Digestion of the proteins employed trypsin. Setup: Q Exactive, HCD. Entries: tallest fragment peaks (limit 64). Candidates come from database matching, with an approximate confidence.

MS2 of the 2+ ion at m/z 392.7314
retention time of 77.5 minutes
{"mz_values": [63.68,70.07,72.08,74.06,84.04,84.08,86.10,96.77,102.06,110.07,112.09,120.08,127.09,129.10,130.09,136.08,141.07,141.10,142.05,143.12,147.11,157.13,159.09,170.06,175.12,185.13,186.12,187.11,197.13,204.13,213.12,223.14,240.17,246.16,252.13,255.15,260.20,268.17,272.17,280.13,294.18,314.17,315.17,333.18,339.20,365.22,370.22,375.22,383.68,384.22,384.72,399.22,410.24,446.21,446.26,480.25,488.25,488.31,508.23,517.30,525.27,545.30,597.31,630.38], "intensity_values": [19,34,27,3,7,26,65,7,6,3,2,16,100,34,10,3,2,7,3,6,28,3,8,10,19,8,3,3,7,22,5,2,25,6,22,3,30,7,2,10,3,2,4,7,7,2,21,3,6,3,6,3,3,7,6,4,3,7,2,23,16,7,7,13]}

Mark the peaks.
Imm-P 70.07
Imm-E-H2O 84.04
Imm-K-NH3 84.08
Imm-L/I 86.10
Imm-E 102.06
a1 127.09
y1-H2O 129.10
y1-NH3 130.09
y1 147.11
int(LA-CO) 157.13
int(LA) 185.13
y2-H2O 186.12
y2-NH3 187.11
y2 204.13
a2 240.17
b2 268.17
int(ALE) 314.17
y3-H2O 315.17
y3 333.18
b3 339.20
precursor-NH3^2 384.22
y4 446.26
y5 517.30
y6 630.38

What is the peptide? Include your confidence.
[Carbamidomethyl]-PLALEGK
ID confidence: probable

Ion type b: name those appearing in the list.
b2 and b3.

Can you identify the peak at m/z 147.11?
You are looking at y1 at m/z 147.11, which corresponds to the last residue (K), charge 1+.